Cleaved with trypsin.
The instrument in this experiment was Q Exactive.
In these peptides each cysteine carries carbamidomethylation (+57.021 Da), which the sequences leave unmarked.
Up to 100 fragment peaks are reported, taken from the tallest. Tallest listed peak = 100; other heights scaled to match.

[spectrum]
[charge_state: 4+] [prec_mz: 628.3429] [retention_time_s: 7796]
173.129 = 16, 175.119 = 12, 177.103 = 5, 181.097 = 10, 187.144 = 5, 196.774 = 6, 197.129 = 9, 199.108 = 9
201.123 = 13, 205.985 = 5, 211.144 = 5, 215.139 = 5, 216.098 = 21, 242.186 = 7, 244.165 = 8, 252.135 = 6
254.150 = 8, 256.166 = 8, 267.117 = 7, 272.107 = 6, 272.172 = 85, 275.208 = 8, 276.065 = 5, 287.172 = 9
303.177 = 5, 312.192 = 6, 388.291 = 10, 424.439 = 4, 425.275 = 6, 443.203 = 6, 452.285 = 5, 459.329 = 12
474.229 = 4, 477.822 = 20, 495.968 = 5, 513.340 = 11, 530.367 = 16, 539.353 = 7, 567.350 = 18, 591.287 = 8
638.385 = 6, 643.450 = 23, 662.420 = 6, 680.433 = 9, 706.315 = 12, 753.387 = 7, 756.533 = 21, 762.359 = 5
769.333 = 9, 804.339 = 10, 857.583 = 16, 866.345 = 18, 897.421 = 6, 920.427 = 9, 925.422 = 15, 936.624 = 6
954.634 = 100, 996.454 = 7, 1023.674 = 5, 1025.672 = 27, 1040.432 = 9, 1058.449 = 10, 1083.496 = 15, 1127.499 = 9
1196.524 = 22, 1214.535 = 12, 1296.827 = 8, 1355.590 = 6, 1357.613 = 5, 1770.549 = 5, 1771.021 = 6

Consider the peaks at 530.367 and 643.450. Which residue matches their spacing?
It works out to 113.083, which fits leucine or isoleucine (L/I) (residue mass 113.084).

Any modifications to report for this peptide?
No.

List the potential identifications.
SAGVAFHSYYMASIAPTLLAALKK
Probability: 99%

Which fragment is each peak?
y2 275.208, y3 388.291, y4 459.329, y5 530.367, y6 643.450, y7 756.533, y8 857.583, y9 954.634, y9^2+ 477.822, y10 1025.672, y10^2+ 513.340, y13 1296.827, b3 216.098, b9 920.427, b10 1083.496, b11 1214.535, y9-H2O 936.624, b11-H2O 1196.524, internal SI-CO 173.129, internal PT-H2O 181.097, internal TL-CO 187.144, internal TL-H2O 197.129, internal PT 199.108, internal SI 201.123, internal TL 215.139, internal LK 242.186, internal LAA 256.166, internal PTL 312.192, internal PTLL 425.275, internal AFHS 443.203, internal PTLLAA 567.350

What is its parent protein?
Fatty acid synthase (A0A8C4H7B7), residues 713 to 736 (not unique: other genes encoding it, 6).

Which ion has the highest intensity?
m/z 954.634 is due to y9, that is, the last 9 residues (PTLLAALKK), charge 1+.

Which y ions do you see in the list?
y2, y3, y4, y5, y6, y7, y8, y9, y10 and y13.

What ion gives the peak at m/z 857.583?
The signal at m/z 857.583 corresponds to y8, namely the last 8 residues (TLLAALKK), charge 1+.